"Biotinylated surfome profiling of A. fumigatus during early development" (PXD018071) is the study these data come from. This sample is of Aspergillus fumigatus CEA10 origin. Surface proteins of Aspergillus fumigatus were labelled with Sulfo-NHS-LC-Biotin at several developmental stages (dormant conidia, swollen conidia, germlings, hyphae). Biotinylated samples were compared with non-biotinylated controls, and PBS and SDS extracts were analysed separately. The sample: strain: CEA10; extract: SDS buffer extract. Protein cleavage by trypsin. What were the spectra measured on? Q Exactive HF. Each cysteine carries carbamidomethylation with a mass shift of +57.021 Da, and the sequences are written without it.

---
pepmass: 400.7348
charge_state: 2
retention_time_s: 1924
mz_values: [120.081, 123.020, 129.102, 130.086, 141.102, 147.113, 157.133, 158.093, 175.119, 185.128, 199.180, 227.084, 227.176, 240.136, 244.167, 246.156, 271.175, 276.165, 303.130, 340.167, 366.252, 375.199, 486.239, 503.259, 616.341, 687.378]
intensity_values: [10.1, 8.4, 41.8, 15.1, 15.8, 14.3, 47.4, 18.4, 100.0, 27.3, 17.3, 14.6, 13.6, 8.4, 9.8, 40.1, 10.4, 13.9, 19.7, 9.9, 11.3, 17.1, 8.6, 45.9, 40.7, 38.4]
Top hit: LAIQEAR 95%
Modifications: none | Molecular formula: C34H61N11O11 | Monoisotopic mass: 799.4552 Da | Error: -0.2 ppm | Matched intensity: 61% | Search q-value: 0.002 | Protein: ATP-dependent RNA helicase dbp9 (dbp9, Q4X0C2) | Precursor neutral mass: 799.455 Da
Peak labels: a2+ (157.133) | y1-NH3+ (158.093) | y1+ (175.119) | b2+ (185.128) | y2+ (246.156) | y3+ (375.199) | y4+ (503.259) | y5+ (616.341) | y6+ (687.378)